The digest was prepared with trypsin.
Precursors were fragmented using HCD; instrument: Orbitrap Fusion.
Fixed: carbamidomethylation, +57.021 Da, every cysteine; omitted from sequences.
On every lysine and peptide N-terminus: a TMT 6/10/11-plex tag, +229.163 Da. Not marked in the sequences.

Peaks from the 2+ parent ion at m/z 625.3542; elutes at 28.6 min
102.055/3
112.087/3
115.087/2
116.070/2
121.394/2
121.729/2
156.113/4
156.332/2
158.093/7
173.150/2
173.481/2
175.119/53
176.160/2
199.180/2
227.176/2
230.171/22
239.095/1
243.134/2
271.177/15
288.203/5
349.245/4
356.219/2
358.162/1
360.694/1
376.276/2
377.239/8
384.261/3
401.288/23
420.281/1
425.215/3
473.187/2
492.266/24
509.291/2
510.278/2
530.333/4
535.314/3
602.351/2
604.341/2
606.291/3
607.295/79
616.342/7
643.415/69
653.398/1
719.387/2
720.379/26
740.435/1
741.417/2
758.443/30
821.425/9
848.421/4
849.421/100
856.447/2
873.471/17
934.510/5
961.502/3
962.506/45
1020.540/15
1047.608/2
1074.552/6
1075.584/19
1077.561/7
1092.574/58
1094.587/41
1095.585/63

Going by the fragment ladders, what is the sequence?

Taking the precursor at m/z 625.3542 with its charge of 2+, we get a neutral mass of 1248.694 Da.

With water plus a proton (19.018) as the starting point, the y ladder from the C-terminus reads:
y1 175.119: +156.101 = R
y2 288.203: +113.084 = L/I
y3 401.288: +113.085 = L/I
y4 530.333: +129.045 = E
y5 643.415: +113.082 = L/I
y6 758.443: +115.028 = D
y7 873.471: +115.028 = D
Delta (MH+ - last y): 376.23 = F with the terminal +229.16

b ladder, read from the N-terminal end, beginning with a proton (1.007):
b1 377.239: +376.232 = F with the terminal +229.16
b2 492.266: +115.027 = D
b3 607.295: +115.029 = D
b4 720.379: +113.084 = L/I
b5 849.421: +129.042 = E
b6 962.506: +113.085 = L/I
b7 1075.584: +113.078 = L/I
The last b ion falls 156.11 short of MH+ minus water, which corresponds to R

Result: FDDIEILR, 1248.692 Da (calculated). These steps cannot tell L from I.

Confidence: firm
Ion assignments:
ion	m/z
b(5)	849.421
b(3)	607.295
y(5)	643.415
y(1)	175.119
b(6)	962.506
y(6)	758.443
b(4)	720.379
b(2)	492.266
y(3)	401.288
cleaved tag	230.171
b(7)	1075.584
y(7)	873.471
y(2)-NH3	271.177
a(5)	821.425
b(1)	377.239
y(1)-NH3	158.093
a(6)	934.510
y(2)	288.203
a(1)	349.245
y(4)	530.333
y(3)-NH3	384.261
immonium R-NH3	112.087
immonium E	102.055
internal IE	243.134
y(6)-NH3	741.417
internal DDIE	473.187
internal IL-CO	199.180
internal IL	227.176
y(7)-NH3	856.447
internal IEI	356.219
y(6)-H2O	740.435
internal DIE	358.162